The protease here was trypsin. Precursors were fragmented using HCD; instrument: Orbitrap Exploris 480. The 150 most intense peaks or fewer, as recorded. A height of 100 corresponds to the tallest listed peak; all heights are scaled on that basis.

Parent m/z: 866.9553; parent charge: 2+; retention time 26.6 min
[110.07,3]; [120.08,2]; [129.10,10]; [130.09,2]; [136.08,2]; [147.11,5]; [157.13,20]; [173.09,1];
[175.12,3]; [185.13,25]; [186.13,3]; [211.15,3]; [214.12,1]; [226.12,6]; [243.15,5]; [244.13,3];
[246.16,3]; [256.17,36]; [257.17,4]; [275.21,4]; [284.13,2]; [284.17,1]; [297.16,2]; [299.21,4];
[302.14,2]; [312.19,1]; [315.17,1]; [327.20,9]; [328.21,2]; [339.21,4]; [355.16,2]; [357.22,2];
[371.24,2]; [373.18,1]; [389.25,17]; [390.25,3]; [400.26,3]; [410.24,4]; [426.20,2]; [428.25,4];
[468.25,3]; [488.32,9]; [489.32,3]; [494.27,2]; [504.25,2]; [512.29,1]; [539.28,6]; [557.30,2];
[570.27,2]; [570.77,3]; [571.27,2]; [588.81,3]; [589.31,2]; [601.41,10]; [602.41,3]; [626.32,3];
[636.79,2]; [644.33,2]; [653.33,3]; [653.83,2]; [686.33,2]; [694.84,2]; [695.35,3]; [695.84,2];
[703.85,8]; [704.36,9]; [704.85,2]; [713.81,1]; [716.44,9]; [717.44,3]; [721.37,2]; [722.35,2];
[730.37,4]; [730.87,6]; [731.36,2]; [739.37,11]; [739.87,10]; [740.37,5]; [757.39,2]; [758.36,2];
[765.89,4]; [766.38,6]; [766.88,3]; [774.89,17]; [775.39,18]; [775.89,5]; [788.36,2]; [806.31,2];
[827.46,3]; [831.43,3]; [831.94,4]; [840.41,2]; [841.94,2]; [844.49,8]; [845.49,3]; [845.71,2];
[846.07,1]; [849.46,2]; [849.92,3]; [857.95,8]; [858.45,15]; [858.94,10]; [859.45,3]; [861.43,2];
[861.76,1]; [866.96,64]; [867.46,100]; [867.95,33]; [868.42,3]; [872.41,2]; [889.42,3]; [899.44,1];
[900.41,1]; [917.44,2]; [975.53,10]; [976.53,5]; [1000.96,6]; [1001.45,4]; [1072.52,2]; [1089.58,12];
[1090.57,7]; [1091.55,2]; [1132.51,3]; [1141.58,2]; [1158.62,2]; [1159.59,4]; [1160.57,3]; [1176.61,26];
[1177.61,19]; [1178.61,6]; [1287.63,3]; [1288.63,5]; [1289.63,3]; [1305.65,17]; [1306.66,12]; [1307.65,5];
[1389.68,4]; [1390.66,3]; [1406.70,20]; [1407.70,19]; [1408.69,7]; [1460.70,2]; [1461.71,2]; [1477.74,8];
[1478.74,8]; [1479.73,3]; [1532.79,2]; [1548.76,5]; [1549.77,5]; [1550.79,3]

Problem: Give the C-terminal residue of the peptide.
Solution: Lysine (K).

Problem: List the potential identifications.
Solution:
* ALAATESNMQDLVNKK: firm, 99%

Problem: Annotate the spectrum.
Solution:
129.10  y1-H2O
130.09  y1-NH3
147.11  y1
157.13  a2
173.09  internal-AT
185.13  b2
186.13  b2 M+1
214.12  internal-VN
226.12  internal-AAT-H2O
243.15  internal-NK
244.13  internal-AAT
256.17  b3
257.17  b3 M+1
275.21  y2
284.13  internal-ATE-H2O
299.21  a4
302.14  internal-ATE
327.20  b4
328.21  b4 M+1
371.24  y3-H2O
373.18  internal-AATE
389.25  y3
390.25  y3 M+1
400.26  a5
410.24  b5-H2O
428.25  b5
488.32  y4
489.32  y4 M+1
539.28  b6-H2O
557.30  b6
588.81  y10²⁺
601.41  y5
602.41  y5 M+1
626.32  b7-H2O
644.33  b7
653.33  y11²⁺
653.83  y11²⁺ M+1
694.84  y12-H2O²⁺
695.35  y12-NH3²⁺
703.85  y12²⁺
704.36  y12²⁺ M+1
716.44  y6
717.44  y6 M+1
730.37  y13-H2O²⁺
730.87  y13-NH3²⁺
739.37  y13²⁺
739.87  y13²⁺ M+1
740.37  y13²⁺ M+2
758.36  b8
765.89  y14-H2O²⁺
766.38  y14-NH3²⁺
766.88  y14-NH3²⁺ M+1
774.89  y14²⁺
775.39  y14²⁺ M+1
775.89  y14²⁺ M+2
827.46  y7-NH3
831.43  y15²⁺
831.94  y15²⁺ M+1
844.49  y7
857.95  prec-H2O²⁺
858.45  prec-NH3²⁺
858.94  prec-NH3²⁺ M+1
859.45  prec-NH3²⁺ M+2
866.96  prec²⁺
867.46  prec²⁺ M+1
889.42  b9
975.53  y8
976.53  y8 M+1
1089.58  y9
1090.57  y9 M+1
1132.51  b11
1159.59  y10-NH3
1176.61  y10
1177.61  y10 M+1
1178.61  y10 M+2
1287.63  y11-H2O
1288.63  y11-NH3
1289.63  y11-NH3 M+1
1305.65  y11
1306.66  y11 M+1
1389.68  y12-NH3
1406.70  y12
1407.70  y12 M+1
1408.69  y12 M+2
1460.70  y13-NH3
1461.71  y13-NH3 M+1
1477.74  y13
1478.74  y13 M+1

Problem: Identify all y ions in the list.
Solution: y1, y2, y3, y4, y5, y6, y7, y8, y9, y10, y11, y12, y13, y14 and y15.

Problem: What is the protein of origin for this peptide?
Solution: Large ribosomal subunit protein bL9 (rplI, A0A8S0Y1P9), residues 36 to 51.